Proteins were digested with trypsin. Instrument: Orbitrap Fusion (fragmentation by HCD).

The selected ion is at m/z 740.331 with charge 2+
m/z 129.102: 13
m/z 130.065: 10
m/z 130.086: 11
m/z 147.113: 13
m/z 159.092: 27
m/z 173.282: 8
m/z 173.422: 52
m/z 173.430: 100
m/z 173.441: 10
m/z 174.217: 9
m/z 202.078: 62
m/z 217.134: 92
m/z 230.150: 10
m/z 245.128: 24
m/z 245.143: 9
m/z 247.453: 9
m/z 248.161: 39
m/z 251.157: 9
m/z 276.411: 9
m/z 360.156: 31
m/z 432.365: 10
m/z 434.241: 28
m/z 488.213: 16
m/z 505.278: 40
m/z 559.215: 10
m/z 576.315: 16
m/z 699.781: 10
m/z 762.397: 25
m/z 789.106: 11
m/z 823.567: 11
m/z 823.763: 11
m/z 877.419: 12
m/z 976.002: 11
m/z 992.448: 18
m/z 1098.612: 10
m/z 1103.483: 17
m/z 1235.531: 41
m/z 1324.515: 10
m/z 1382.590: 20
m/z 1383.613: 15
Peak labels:
mz,ion
147.113,y1 +K
248.161,y2 +T
434.241,y3 +W
505.278,y4 +A
576.315,y5 +A
762.397,y6 +W
877.419,y7 +D
992.448,y8 +D
1235.531,y10 +DQ
1382.590,y11 +F
245.128,b2 +PF
360.156,b3 +D
488.213,b4 +Q
129.102,y1-H2O
130.086,y1-NH3
230.150,y2-H2O
1103.483,y9-NH3
217.134,a2
159.092,immonium W
Possible identities:
1. PFDQDDWAAWTK (very high)
Modifications: none | Chemical formula: C69H90N16O21 | Calculated mass: 1478.6466 Da | Share of listed intensity explained: 55% | Backbone bonds with an ion: 11 of 11 | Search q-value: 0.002 | Measured neutral mass: 1478.647 Da | Residues the ladder does not order: none